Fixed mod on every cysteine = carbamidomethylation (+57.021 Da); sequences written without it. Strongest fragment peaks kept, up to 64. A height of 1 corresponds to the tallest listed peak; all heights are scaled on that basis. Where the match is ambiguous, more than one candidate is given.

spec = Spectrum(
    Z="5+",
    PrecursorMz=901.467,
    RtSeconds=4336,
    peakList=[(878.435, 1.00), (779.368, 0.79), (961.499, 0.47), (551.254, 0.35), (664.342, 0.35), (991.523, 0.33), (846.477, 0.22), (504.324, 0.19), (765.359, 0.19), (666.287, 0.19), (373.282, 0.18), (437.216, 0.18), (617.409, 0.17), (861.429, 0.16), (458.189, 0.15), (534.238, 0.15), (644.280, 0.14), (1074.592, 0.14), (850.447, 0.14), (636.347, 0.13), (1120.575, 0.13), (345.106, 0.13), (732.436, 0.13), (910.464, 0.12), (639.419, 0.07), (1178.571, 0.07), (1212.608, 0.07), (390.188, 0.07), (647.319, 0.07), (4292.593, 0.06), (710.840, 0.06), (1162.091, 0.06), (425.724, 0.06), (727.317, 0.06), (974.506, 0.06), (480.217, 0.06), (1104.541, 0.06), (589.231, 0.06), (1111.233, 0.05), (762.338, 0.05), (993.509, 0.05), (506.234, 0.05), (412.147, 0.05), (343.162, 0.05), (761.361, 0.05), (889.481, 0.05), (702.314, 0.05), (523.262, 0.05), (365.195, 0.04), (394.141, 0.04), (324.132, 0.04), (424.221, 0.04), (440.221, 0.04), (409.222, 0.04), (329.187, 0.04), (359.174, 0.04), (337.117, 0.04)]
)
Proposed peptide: LGEHNIDVLEGNEQFINAAK(+6)IITHPNFNGNTLDNDIM(ox)LIK(+6)
Confidence in the match: 90%
Close rivals: none found
Modifications: a heavy SILAC label on K20, oxidation on M37 and a heavy SILAC label on K40
Elemental formula: C185[13C]12H312N54O64S
Calculated monoisotopic mass: 4502.2943 Da
Bonds covered: 10 of 39
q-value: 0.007
Source protein: Trypsin (P00761)
Residues: 58-97
Ion assignments: 324.132 -> int GEH | 343.162 -> int NID | 345.106 -> int DND | 359.174 -> int PNF | 365.195 -> int HNI | 390.188 -> b7^2 | 409.222 -> a4 | 437.216 -> b4 | 458.189 -> int LDND | 480.217 -> int HNID | 523.262 -> a5 | 534.238 -> b5-NH3 | 551.254 -> b5 | 636.347 -> a6 | 639.419 -> y5 | 644.280 -> int PNFNGN | 647.319 -> b6-NH3 | 664.342 -> b6 | 710.840 -> b13^2 | 761.361 -> b7-H2O | 762.338 -> b7-NH3 | 779.368 -> b7 | 850.447 -> a8 | 878.435 -> b8 | 974.506 -> b9-NH3 | 991.523 -> b9 | 1120.575 -> b10 | 1212.608 -> b33^3

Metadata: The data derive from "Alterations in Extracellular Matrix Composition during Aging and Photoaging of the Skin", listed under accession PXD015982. Species sampled: Homo sapiens. Cryo-milled skin was extracted step-wise into a cellular fraction (NaCl/CHAPS), a soluble ECM fraction (chaotrope) and an insoluble ECM fraction (CNBr digest). Each fraction was digested by FASP with trypsin and analysed by nanoLC C18 120-min gradient on an LTQ Orbitrap Velos with top-20 CID. Recorded for this sample: material: skin, forearm (sun-exposed); extract: cellular fraction (NaCl/CHAPS). The sample was digested using trypsin. Data acquired on LTQ Orbitrap Velos.